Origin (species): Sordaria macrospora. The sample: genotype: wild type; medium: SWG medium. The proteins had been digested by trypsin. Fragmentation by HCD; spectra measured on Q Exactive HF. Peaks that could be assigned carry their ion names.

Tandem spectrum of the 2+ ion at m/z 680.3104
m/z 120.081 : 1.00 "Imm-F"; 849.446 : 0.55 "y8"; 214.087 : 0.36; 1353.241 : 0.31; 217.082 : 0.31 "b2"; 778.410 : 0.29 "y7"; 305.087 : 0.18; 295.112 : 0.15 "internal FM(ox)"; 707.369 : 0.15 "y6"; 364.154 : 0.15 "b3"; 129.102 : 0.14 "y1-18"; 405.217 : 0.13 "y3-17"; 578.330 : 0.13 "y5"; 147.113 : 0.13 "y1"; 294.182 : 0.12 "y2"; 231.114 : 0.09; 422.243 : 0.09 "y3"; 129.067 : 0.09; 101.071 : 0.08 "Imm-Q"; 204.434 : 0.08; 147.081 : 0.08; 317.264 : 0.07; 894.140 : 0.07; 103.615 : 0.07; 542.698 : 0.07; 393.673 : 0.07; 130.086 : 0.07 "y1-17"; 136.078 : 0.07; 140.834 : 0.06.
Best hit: TDFM(ox)AAEGVQFK
How sure: probable, 90%
Molecular formula: C60H90N14O20S; Bond coverage: 9 of 11; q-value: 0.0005; From protein: Glutamate synthase [NADH] (SMACR_02431, A0A8S8ZNE8); Location: 1812-1823; Neutral mass: 1358.606 Da; Order taken from the database: T1-D2, G8-V9